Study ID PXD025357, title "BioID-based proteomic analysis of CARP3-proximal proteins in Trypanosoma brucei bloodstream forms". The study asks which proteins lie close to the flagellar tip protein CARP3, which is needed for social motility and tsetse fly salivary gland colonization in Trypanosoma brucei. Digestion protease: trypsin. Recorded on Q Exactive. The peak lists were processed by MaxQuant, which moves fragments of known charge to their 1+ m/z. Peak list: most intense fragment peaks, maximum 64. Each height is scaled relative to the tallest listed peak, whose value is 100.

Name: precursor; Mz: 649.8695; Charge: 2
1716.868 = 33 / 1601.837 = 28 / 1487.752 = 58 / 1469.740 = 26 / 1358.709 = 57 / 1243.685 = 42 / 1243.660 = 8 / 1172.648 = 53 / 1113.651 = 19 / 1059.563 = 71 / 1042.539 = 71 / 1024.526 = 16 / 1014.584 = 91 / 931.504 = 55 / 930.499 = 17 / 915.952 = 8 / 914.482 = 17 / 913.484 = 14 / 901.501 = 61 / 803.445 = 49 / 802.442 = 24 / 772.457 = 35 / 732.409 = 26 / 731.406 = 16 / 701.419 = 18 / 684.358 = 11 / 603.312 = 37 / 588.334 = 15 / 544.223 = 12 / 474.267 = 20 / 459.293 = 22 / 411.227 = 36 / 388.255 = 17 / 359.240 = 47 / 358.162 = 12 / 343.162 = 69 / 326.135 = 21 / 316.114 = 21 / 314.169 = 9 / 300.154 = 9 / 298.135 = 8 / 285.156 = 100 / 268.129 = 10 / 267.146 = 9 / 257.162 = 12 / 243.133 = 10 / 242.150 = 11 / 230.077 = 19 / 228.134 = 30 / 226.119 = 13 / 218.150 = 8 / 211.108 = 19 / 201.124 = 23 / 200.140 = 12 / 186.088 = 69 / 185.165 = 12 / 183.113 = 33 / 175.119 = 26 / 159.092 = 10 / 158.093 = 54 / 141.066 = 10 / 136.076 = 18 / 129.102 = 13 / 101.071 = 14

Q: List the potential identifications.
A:
1. NAVIEALEAGLAK (prob. 99%)

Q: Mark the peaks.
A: [(285.156, "b3"), (1014.584, "y10"), (186.088, "b2"), (901.501, "y9"), (158.093, "a2"), (772.457, "y8"), (201.124, "y2-NH3"), (459.293, "y5"), (1113.651, "y11"), (701.419, "y7"), (388.255, "y4"), (588.334, "y6"), (129.102, "y1-H2O"), (200.140, "y2-H2O"), (257.162, "a3"), (242.150, "internal AGL"), (268.129, "b3-NH3"), (314.169, "internal IEA"), (267.146, "b3-H2O"), (218.150, "y2")]

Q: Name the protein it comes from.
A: Uncharacterized protein (Tb09.211.2700, Q38DN4), residues 354 to 366.

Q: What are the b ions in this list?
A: b2 and b3.